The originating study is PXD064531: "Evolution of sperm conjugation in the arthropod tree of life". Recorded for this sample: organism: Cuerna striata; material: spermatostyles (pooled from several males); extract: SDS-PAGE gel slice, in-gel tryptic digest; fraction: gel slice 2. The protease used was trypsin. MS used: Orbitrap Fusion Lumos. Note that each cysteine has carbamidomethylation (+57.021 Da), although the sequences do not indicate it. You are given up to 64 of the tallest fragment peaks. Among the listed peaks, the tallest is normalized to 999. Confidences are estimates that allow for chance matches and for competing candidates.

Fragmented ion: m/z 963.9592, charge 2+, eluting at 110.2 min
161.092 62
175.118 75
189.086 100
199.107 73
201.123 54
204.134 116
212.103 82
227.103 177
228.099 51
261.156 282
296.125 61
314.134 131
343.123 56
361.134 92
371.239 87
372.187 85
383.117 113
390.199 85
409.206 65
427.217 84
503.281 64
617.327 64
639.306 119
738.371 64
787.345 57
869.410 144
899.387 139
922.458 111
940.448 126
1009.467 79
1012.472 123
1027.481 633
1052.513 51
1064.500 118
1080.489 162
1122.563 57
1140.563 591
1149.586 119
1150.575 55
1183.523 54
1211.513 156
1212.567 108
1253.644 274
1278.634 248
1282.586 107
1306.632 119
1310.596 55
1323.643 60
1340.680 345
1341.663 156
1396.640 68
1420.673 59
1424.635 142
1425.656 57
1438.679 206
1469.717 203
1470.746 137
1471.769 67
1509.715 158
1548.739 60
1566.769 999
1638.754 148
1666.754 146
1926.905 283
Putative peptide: not identified
Neutral mass: 1925.904 Da